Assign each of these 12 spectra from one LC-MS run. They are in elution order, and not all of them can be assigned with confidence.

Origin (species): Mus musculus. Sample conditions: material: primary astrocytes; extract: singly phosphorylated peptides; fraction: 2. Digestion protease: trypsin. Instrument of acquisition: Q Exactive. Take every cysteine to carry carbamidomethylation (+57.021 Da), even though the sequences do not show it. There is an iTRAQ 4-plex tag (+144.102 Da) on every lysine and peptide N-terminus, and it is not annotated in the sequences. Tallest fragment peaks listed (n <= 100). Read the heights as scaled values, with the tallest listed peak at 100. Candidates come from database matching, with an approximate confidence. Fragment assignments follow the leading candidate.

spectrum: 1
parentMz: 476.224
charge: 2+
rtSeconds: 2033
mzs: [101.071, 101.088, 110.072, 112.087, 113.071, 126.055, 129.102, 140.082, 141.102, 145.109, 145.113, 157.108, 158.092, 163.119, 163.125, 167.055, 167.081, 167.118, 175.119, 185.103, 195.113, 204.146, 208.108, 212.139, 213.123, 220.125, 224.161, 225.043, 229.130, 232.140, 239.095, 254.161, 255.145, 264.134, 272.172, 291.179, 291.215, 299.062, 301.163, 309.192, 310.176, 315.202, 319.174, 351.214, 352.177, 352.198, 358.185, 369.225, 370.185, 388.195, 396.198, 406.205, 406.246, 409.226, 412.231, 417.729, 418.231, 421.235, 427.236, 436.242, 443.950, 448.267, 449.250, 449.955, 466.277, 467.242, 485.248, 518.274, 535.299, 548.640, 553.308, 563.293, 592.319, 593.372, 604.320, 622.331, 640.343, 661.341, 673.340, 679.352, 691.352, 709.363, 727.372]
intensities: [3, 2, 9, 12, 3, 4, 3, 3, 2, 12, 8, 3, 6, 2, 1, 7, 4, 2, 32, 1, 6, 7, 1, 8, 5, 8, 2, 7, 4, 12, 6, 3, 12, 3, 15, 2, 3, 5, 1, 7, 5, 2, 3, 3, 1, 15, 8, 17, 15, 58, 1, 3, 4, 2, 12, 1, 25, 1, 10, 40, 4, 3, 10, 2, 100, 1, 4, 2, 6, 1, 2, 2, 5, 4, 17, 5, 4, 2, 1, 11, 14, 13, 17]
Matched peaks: 175.119 y1 | 272.172 y2 | 369.225 y3 | 466.277 y4 | 232.140 b1 | 319.174 b2 | 157.108 y1-H2O | 158.092 y1-NH3 | 254.161 y2-H2O | 255.145 y2-NH3 | 351.214 y3-H2O | 352.198 y3-NH3 | 448.267 y4-H2O | 449.250 y4-NH3 | 535.299 y5-H3PO4 | 622.331 y6-H3PO4 | 301.163 b2-H2O | 388.195 b3-H3PO4 | 485.248 b4-H3PO4 | 679.352 b6-H3PO4 | 204.146 a1 | 291.179 a2 | 427.236 parent-H3PO4^2 | 167.118 internal PP-CO | 195.113 internal PP | 112.087 immonium R-NH3 | 145.109 tag ion
Putative peptide: SSS[Phospho]PPPR (confidence 98%)
Mods: phosphorylation on S3; Bond coverage: 6 of 6; Order not fixed by the main ion series: none

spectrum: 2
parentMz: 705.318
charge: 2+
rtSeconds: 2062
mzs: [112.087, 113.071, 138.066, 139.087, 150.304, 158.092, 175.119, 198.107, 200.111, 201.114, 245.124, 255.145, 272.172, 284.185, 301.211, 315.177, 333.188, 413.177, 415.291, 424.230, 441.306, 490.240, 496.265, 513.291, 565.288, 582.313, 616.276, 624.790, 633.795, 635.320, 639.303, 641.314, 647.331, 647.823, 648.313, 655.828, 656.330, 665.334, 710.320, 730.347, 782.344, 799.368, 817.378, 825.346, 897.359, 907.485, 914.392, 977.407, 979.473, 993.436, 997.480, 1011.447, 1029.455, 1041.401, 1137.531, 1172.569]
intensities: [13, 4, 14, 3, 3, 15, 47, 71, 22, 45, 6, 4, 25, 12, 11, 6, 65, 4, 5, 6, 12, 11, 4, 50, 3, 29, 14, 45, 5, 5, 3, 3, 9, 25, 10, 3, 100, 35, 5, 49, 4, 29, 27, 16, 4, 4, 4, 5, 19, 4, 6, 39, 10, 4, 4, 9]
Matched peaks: 175.119 y1 | 333.188 y3 | 730.347 y7 | 301.211 b1 | 513.291 b3 | 158.092 y1-NH3 | 245.124 y2-NH3 | 315.177 y3-H2O | 799.368 y8-H3PO4 | 914.392 y9-H3PO4 | 1011.447 y10-H3PO4 | 496.265 b3-NH3 | 582.313 b4-H3PO4 | 979.473 b8-H3PO4 | 490.240 b8-H3PO4^2 | 656.330 parent-H3PO4^2 | 112.087 immonium R-NH3
Putative peptide: RPDS[Phospho]PGQDASR (confidence 99%)
Mods: phosphorylation on S4; Bond coverage: 5 of 10; Order not fixed by the main ion series: P2-D3, P5-D8, A9-S10

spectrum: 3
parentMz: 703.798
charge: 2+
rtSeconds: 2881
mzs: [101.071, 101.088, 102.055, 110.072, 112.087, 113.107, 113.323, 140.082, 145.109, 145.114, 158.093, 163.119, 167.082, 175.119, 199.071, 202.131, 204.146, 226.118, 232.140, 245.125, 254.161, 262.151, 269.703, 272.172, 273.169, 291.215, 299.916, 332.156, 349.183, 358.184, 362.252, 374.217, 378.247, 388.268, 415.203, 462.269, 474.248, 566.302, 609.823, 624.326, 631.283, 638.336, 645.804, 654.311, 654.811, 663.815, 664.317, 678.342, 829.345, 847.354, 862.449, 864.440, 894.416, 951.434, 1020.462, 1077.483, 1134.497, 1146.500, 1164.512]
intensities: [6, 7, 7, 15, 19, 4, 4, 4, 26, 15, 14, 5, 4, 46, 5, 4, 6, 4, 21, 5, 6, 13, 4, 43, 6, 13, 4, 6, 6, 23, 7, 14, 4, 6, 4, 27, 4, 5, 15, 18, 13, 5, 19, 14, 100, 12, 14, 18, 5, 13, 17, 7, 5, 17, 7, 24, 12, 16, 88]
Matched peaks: 175.119 y1 | 262.151 y2 | 349.183 y3 | 462.269 y4 | 678.342 y6 | 894.416 y8 | 951.434 y9 | 232.140 b1 | 158.093 y1-NH3 | 245.125 y2-NH3 | 332.156 y3-NH3 | 1020.462 y10-H3PO4 | 1077.483 y11-H3PO4 | 358.184 b3-H3PO4 | 415.203 b4-H3PO4 | 631.283 b6-H3PO4 | 847.354 b8-H3PO4 | 1134.497 b11-H3PO4 | 204.146 a1 | 654.811 parent-H3PO4^2 | 102.055 immonium E | 112.087 immonium R-NH3 | 145.109 tag ion
Putative peptide: SGS[Phospho]GSESELSSR (confidence 99%)
Mods: phosphorylation on S3; Bond coverage: 8 of 11; Order not fixed by the main ion series: G2-S3, S5-E6, S7-E8

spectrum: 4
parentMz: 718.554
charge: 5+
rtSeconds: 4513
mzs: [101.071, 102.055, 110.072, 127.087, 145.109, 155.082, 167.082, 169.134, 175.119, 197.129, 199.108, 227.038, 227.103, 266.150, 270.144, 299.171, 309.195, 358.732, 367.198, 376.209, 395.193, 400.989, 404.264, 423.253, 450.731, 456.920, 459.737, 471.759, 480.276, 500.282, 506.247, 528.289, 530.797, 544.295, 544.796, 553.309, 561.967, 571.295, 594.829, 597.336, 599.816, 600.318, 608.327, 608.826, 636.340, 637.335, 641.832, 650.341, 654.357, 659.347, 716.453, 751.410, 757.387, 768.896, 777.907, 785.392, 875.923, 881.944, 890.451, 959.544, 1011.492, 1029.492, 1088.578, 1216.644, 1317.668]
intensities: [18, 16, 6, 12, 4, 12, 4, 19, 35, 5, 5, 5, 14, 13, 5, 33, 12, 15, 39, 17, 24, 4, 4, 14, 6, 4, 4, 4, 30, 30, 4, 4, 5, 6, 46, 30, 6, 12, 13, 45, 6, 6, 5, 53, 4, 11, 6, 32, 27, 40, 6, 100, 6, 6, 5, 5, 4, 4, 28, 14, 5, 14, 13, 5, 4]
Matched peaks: 175.119 y1 | 500.282 y4 | 597.336 y5 | 299.171 y5^2 | 654.357 y6 | 751.410 y7 | 376.209 y7^2 | 890.451 y15^2 | 309.195 b3^2 | 716.453 b4 | 358.732 b4^2 | 423.253 b5^2 | 959.544 b6 | 480.276 b6^2 | 1088.578 b7 | 544.796 b7^2 | 1216.644 b8 | 608.826 b8^2 | 659.347 b9^2 | 636.340 y6-H2O | 637.335 y6-NH3 | 367.198 y7-H2O^2 | 768.896 y13-NH3^2 | 881.944 y15-NH3^2 | 471.759 b6-NH3^2 | 599.816 b8-H2O^2 | 600.318 b8-NH3^2 | 650.341 b9-H2O^2 | 127.087 internal PG-CO | 155.082 internal PG | 169.134 internal PV-CO | 197.129 internal PV | 199.108 internal TP | 227.103 internal EP | 757.387 internal PEEEK | 101.071 immonium Q | 102.055 immonium E | 145.109 tag ion
Putative peptide: AKEVENEQTPVS[Phospho]EPEEEKGSQPGPPVER (confidence 70%) or AKEVENEQT[Phospho]PVSEPEEEKGSQPGPPVER (confidence 10%) or AKEVENEQTPVSEPEEEKGS[Phospho]QPGPPVER (confidence 5%)
Too few site-determining ions to place the modification firmly.

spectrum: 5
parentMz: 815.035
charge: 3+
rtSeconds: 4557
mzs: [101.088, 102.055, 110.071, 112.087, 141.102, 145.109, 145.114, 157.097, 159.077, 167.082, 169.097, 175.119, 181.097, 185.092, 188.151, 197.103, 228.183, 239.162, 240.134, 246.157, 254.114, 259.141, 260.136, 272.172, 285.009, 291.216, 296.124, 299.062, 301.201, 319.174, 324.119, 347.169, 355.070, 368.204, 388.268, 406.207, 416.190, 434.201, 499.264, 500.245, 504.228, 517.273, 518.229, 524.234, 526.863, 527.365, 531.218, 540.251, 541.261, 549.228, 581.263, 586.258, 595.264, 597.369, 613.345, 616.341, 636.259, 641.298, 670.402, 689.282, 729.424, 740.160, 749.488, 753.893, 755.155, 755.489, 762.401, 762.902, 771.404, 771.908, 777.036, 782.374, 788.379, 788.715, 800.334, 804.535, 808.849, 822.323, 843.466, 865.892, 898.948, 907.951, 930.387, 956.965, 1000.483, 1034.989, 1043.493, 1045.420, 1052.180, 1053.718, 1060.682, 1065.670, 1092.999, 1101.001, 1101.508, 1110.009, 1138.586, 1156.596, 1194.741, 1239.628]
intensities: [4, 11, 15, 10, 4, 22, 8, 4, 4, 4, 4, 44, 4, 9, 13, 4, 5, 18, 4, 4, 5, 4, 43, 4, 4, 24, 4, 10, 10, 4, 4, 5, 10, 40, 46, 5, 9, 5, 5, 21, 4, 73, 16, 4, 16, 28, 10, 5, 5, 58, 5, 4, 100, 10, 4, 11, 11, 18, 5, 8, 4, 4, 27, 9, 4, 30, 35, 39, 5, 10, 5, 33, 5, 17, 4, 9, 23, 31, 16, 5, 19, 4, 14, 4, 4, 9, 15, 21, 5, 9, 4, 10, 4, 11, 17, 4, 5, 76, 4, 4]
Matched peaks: 175.119 y1 | 246.157 y2 | 517.273 y5 | 259.141 y5^2 | 616.341 y6 | 729.424 y7 | 843.466 y8 | 1156.596 y11 | 260.136 b1 | 347.169 b2 | 434.201 b3 | 549.228 b4 | 636.259 b5 | 822.323 b7 | 518.229 b9^2 | 499.264 y5-H2O | 500.245 y5-NH3 | 1138.586 y11-H2O | 1239.628 y12-H3PO4 | 762.401 y15-H3PO4^2 | 898.948 y18-H3PO4^2 | 1043.493 y21-H3PO4^2 | 416.190 b3-H2O | 531.218 b4-H2O | 689.282 b6-H2O | 595.264 b11-H3PO4^2 | 808.849 b15-H3PO4^2 | 319.174 a2 | 406.207 a3 | 782.374 parent-H3PO4^3 | 157.097 internal PS-CO | 159.077 internal SA | 167.082 internal PS-H2O | 185.092 internal PS | 541.261 internal PSENL | 102.055 immonium E | 112.087 immonium R-NH3 | 145.109 tag ion | 762.902 y15-H3PO4^2 iso1
Putative peptide: DSSDSADGRAT[Phospho]PSENLVPSSAR (confidence 99%)
Mods: phosphorylation on T11; Bond coverage: 14 of 21; Order not fixed by the main ion series: A6-D7, G8-R9, A10-T11, P12-E14, P18-S20

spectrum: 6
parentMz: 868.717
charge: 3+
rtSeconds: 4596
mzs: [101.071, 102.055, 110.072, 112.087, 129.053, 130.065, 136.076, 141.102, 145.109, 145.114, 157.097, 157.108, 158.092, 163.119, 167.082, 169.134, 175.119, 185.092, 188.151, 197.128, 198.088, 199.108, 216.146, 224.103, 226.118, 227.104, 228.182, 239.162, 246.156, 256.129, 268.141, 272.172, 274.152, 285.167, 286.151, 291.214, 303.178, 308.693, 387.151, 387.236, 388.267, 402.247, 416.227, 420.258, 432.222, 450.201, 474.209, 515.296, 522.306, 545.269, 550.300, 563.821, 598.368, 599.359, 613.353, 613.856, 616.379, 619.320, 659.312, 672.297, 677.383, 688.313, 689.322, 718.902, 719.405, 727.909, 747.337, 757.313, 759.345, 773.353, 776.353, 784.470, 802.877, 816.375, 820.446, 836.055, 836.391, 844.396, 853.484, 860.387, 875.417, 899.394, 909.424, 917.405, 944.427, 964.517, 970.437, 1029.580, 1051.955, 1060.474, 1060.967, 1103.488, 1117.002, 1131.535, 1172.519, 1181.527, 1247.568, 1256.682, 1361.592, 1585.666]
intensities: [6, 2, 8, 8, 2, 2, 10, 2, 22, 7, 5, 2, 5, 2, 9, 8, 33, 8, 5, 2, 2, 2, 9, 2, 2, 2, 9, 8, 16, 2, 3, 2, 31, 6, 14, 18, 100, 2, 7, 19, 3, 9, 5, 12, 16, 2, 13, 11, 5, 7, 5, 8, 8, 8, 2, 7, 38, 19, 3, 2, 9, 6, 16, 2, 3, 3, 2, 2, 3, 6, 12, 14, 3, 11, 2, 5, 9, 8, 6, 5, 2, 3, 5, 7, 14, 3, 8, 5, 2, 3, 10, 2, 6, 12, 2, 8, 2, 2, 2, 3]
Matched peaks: 175.119 y1 | 303.178 y2 | 689.322 y6 | 776.353 y7 | 875.417 y8 | 1131.535 y11 | 1361.592 y13 | 759.345 y14^2 | 944.427 y18^2 | 274.152 b1 | 387.236 b2 | 550.300 b3 | 157.108 y1-H2O | 158.092 y1-NH3 | 285.167 y2-H2O | 286.151 y2-NH3 | 672.297 y6-NH3 | 1060.474 y20-H3PO4^2 | 1117.002 y21-H3PO4^2 | 619.320 b4-H3PO4 | 688.313 b11-H3PO4^2 | 816.375 b14-H3PO4^2 | 909.424 b16-H3PO4^2 | 246.156 a1 | 522.306 a3 | 836.055 parent-H3PO4^3 | 157.097 internal PS-CO | 167.082 internal PS-H2O | 185.092 internal PS | 387.151 internal PSSD | 101.071 immonium Q | 102.055 immonium E | 112.087 immonium R-NH3 | 136.076 immonium Y | 145.109 tag ion | 836.391 parent-H3PO4^3 iso1
Putative peptide: ELYS[Phospho]PSGERDDAGQVSPSSDQR (confidence 99%)
Mods: phosphorylation on S4; Bond coverage: 12 of 21; Order not fixed by the main ion series: P5-E8, A12-Q14, P17-D20

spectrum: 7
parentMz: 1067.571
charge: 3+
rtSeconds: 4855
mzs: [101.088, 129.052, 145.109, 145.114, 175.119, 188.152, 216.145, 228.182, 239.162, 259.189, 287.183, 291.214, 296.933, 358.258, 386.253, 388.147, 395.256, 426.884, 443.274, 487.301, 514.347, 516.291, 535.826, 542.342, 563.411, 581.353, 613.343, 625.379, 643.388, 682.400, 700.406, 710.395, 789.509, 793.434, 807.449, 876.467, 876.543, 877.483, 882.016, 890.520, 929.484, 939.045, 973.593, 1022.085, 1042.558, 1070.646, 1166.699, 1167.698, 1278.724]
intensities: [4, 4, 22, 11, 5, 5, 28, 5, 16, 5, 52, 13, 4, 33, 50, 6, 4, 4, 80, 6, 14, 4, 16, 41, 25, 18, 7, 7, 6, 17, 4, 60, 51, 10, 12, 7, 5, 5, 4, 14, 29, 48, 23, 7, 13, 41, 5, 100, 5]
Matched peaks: 291.214 y1 | 563.411 y2 | 789.509 y4 | 395.256 y4^2 | 876.543 y5 | 973.593 y6 | 487.301 y6^2 | 1070.646 y7 | 535.826 y7^2 | 1167.698 y8 | 890.520 y12^2 | 939.045 y13^2 | 216.145 b1 | 287.183 b2 | 386.253 b3 | 443.274 b4 | 542.342 b5 | 643.388 b6 | 700.406 b7 | 929.484 b9 | 1042.558 b10 | 1278.724 y9-H2O | 882.016 y12-NH3^2 | 625.379 b6-H2O | 682.400 b7-H2O | 188.152 a1 | 259.189 a2 | 358.258 a3 | 514.347 a5 | 388.147 internal TGND | 516.291 internal NKE | 581.353 internal PPNK | 613.343 internal PNKE | 710.395 internal PPNKE | 807.449 internal PPNKEP | 145.109 tag ion
Putative peptide: AAVGVTGNDITT[Phospho]PPNKEPPPSPEKK (confidence 90%) or AAVGVTGNDIT[Phospho]TPPNKEPPPSPEKK (confidence 10%)
Too few site-determining ions to place the modification firmly.
Mods: phosphorylation on T12; Bond coverage: 18 of 24; Order not fixed by the main ion series: N8-D9, T11-T12, P14-E17, P22-E23

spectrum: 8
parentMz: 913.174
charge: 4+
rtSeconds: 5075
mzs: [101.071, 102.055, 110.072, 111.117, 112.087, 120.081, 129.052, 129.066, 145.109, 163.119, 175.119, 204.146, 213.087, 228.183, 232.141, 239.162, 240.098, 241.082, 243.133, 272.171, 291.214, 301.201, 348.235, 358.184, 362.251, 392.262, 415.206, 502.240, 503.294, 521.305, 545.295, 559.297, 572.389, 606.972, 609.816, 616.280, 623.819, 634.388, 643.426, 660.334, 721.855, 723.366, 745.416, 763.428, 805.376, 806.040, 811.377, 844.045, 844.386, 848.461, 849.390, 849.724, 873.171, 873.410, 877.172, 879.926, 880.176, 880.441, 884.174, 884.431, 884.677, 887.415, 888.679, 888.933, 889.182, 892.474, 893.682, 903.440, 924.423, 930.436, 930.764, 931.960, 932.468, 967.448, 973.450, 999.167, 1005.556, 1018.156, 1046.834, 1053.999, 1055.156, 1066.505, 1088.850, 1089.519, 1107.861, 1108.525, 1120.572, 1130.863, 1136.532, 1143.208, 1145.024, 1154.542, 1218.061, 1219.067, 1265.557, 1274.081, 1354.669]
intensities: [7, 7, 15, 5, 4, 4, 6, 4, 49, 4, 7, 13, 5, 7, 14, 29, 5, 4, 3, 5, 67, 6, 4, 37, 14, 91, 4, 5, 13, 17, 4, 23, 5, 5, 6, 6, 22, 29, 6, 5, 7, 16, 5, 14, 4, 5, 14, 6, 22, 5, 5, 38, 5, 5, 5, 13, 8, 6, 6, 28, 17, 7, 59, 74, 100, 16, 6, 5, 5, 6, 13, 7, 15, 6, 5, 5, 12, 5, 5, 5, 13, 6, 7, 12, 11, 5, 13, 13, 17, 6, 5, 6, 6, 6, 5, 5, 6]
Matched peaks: 291.214 y1 | 392.262 y2 | 521.305 y3 | 634.388 y4 | 763.428 y5 | 892.474 y6 | 1005.556 y7 | 1120.572 y8 | 931.960 y14^2 | 1053.999 y16^2 | 1218.061 y19^2 | 232.141 b1 | 1265.557 b22^2 | 844.045 b22^3 | 503.294 y3-H2O | 745.416 y5-H2O | 1145.024 y18-NH3^2 | 358.184 b3-H3PO4 | 415.206 b4-H3PO4 | 502.240 b5-H3PO4 | 616.280 b7-H3PO4 | 559.297 b11-H3PO4^2 | 623.819 b12-H3PO4^2 | 723.366 b14-H3PO4^2 | 1274.081 b23-H3PO4^2 | 204.146 a1 | 888.679 parent-H3PO4^4 | 101.071 immonium Q | 102.055 immonium E | 112.087 immonium R-NH3 | 145.109 tag ion | 888.933 parent-H3PO4^4 iso1 | 889.182 parent-H3PO4^4 iso2 | 932.468 y14^2 iso1
Putative peptide: SGS[Phospho]GSGGASAKEAQEDRSQQQDDIEELETK (confidence 85%) or SGSGS[Phospho]GGASAKEAQEDRSQQQDDIEELETK (confidence 10%)
Too few site-determining ions to place the modification firmly.
Mods: phosphorylation on S3; Bond coverage: 12 of 29; Order not fixed by the main ion series: G2-K11, E12-Q14, E15-D16, R17-D22

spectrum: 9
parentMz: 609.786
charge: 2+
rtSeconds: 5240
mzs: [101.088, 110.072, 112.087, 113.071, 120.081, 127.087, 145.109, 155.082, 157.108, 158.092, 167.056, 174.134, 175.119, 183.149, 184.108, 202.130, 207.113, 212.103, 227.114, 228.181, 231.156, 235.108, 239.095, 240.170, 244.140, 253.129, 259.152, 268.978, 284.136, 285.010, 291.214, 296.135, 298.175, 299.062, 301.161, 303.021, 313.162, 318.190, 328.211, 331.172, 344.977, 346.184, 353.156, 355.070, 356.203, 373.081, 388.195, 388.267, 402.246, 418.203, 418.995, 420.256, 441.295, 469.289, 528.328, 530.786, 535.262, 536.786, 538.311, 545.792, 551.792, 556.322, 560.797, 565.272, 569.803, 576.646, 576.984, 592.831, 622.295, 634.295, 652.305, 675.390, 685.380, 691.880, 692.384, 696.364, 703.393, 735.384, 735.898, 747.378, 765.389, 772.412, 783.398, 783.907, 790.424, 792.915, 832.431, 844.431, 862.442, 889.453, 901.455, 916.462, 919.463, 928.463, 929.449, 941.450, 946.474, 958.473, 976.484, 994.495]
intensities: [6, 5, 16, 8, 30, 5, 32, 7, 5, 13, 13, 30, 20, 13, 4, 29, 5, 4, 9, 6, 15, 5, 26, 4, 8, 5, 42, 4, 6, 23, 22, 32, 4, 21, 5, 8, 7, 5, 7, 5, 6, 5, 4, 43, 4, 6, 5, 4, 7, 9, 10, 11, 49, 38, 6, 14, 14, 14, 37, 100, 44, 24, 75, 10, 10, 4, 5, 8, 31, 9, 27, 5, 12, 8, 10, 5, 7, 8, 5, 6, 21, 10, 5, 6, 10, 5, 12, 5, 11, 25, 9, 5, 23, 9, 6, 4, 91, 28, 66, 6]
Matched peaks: 175.119 y1 | 202.130 b1 | 259.152 b2 | 356.203 b3 | 469.289 b4 | 556.322 b5 | 703.393 b6 | 790.424 b7 | 157.108 y1-H2O | 158.092 y1-NH3 | 244.140 y2-H3PO4 | 331.172 y3-H3PO4 | 418.203 y4-H3PO4 | 565.272 y5-H3PO4 | 652.305 y6-H3PO4 | 765.389 y7-H3PO4 | 862.442 y8-H3PO4 | 919.463 y9-H3PO4 | 538.311 b5-H2O | 685.380 b6-H2O | 772.412 b7-H2O | 946.474 b9-H3PO4 | 174.134 a1 | 231.156 a2 | 328.211 a3 | 441.295 a4 | 528.328 a5 | 675.390 a6 | 560.797 parent-H3PO4^2 | 298.175 internal PIS | 112.087 immonium R-NH3 | 120.081 immonium F | 145.109 tag ion
Putative peptide: GGPISFSSS[Phospho]R (confidence 90%) or GGPISFSS[Phospho]SR (confidence 5%)
Too few site-determining ions to place the modification firmly.
Mods: phosphorylation on S9; Bond coverage: 8 of 9; Order not fixed by the main ion series: S8-S9

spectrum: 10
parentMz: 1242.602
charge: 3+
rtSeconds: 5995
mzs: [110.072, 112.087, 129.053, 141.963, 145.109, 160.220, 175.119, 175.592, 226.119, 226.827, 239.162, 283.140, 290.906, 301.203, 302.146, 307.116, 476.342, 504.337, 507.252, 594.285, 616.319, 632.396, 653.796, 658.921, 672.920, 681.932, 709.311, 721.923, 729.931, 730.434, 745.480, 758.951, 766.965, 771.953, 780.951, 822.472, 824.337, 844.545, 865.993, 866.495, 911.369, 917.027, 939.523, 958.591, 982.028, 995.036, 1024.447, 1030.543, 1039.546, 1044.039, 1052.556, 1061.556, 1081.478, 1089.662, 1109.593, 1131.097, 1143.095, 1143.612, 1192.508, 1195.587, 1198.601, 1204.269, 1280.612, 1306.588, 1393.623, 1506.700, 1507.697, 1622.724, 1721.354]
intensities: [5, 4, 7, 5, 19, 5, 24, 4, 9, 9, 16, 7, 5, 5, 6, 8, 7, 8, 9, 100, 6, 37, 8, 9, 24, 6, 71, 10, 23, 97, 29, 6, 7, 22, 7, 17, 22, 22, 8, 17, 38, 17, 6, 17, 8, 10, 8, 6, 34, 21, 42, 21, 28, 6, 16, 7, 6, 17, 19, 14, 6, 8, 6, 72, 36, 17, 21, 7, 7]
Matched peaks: 175.119 y1 | 507.252 y5 | 594.285 y6 | 709.311 y7 | 824.337 y8 | 911.369 y9 | 1024.447 y10 | 1081.478 y11 | 1306.588 y13 | 653.796 y13^2 | 1393.623 y14 | 1506.700 y15 | 504.337 b2 | 632.396 b3 | 745.480 b4 | 844.545 b5 | 958.591 b6 | 672.920 b8^2 | 730.434 b9^2 | 302.146 y3-NH3 | 1192.508 y12-NH3 | 721.923 b9-NH3^2 | 771.953 b10-H3PO4^2 | 822.472 b11-H3PO4^2 | 865.993 b12-H3PO4^2 | 939.523 b13-H3PO4^2 | 1044.039 b14-H2O^2 | 1061.556 b15-H3PO4^2 | 476.342 a2 | 226.119 internal PQ | 283.140 internal PQG | 616.319 internal NNKD | 112.087 immonium R-NH3 | 145.109 tag ion | 1507.697 y15 iso1
Putative peptide: SKQLVNNKDT[Phospho]TSFEDISPQGISDDSSTGSR (confidence 55%) or SKQLVNNKDTT[Phospho]SFEDISPQGISDDSSTGSR (confidence 35%) or SKQLVNNKDTTS[Phospho]FEDISPQGISDDSSTGSR (confidence 10%)
Too few site-determining ions to place the modification firmly.

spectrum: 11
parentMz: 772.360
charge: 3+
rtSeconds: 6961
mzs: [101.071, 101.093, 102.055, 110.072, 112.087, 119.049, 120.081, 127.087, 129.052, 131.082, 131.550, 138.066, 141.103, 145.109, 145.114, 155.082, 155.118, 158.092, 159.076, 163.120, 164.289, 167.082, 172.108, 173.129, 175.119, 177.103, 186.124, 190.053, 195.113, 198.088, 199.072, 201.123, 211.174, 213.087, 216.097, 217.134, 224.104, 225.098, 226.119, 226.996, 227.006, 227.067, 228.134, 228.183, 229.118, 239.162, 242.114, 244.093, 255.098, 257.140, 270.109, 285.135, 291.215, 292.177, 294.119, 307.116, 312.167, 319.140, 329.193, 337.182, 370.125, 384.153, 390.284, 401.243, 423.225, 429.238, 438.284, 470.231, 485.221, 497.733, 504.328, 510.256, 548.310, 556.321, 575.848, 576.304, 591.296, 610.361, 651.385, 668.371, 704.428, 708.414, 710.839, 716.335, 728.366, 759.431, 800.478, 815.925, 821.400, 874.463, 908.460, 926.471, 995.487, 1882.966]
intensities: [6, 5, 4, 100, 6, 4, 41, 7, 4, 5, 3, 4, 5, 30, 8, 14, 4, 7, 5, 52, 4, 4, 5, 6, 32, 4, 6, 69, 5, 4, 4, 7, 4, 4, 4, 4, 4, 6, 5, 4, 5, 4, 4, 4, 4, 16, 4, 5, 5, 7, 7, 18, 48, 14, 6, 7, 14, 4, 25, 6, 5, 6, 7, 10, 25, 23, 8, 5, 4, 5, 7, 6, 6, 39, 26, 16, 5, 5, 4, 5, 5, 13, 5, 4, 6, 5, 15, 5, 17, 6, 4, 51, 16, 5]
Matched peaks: 175.119 y1 | 329.193 y3 | 556.321 y5 | 728.366 y7 | 926.471 y9 | 292.177 b1 | 429.238 b2 | 576.304 b3 | 337.182 b4^2 | 158.092 y1-NH3 | 312.167 y3-NH3 | 908.460 y9-H2O | 995.487 y10-H3PO4 | 821.400 y16-H3PO4^2 | 401.243 a2 | 548.310 a3 | 423.225 internal PPLD | 510.256 internal PPLDS | 101.071 immonium Q | 110.072 immonium H | 112.087 immonium R-NH3 | 120.081 immonium F | 145.109 tag ion
Putative peptide: FHFPPLDSHS[Phospho]PTGDVQPGR (confidence 95%)
Mods: phosphorylation on S10; Bond coverage: 9 of 18; Order not fixed by the main ion series: P5-S10, P11-T12, G13-D14, V15-Q16, P17-G18

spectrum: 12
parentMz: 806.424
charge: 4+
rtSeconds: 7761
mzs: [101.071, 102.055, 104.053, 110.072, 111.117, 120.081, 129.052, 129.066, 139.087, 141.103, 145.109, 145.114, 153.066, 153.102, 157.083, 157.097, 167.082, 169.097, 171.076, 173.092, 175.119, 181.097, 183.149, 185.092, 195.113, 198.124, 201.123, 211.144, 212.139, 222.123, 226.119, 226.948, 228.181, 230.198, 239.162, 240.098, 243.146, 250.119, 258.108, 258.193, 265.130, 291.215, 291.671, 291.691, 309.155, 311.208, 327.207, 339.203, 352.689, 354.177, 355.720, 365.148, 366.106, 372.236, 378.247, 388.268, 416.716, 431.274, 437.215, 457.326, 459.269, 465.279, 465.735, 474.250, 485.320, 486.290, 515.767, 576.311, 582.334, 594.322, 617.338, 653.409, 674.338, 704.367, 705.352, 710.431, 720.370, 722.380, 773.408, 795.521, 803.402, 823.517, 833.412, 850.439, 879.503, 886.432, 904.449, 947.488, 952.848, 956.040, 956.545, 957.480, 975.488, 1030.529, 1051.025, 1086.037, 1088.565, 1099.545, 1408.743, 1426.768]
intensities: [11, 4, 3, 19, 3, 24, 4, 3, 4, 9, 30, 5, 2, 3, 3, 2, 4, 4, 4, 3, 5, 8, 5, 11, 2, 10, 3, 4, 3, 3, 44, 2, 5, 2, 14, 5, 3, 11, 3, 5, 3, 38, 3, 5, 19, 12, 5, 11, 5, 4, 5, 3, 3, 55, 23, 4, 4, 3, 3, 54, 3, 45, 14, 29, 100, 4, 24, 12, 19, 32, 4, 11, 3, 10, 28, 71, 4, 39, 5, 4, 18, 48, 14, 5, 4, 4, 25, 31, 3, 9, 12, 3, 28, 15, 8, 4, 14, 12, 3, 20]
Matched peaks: 291.215 y1 | 378.247 y2 | 465.279 y3 | 594.322 y4 | 722.380 y5 | 850.439 y6 | 947.488 y7 | 474.250 y7^2 | 258.193 b1 | 372.236 b2 | 485.320 b3 | 653.409 b5 | 710.431 b6 | 823.517 b7 | 956.040 b16^2 | 576.311 y4-H2O | 704.367 y5-H2O | 705.352 y5-NH3 | 352.689 y5-H2O^2 | 833.412 y6-NH3 | 416.716 y6-H2O^2 | 465.735 y7-NH3^2 | 1030.529 y8-H3PO4 | 515.767 y8-H3PO4^2 | 230.198 a1 | 457.326 a3 | 795.521 a7 | 129.066 internal AG | 141.103 internal PA-CO | 157.097 internal PS-CO | 167.082 internal PS-H2O | 169.097 internal PA | 173.092 internal AT | 183.149 internal LP-CO | 185.092 internal PS | 198.124 internal PQ-CO | 211.144 internal LP | 226.119 internal PQ | 240.098 internal QE-H2O | 258.108 internal QE | 339.203 internal LPAG | 354.177 internal PQQ | 366.106 internal PST[Phospho] | 459.269 internal GEK | 617.338 internal KQTD | 101.071 immonium Q | 102.055 immonium E | 145.109 tag ion | 956.545 b16^2 iso1
Putative peptide: INLPAGILATGEKQTDPST[Phospho]PQQESSK (confidence 98%)
Mods: phosphorylation on T19; Bond coverage: 14 of 25; Order not fixed by the main ion series: P4-A5, L8-D16, P17-T19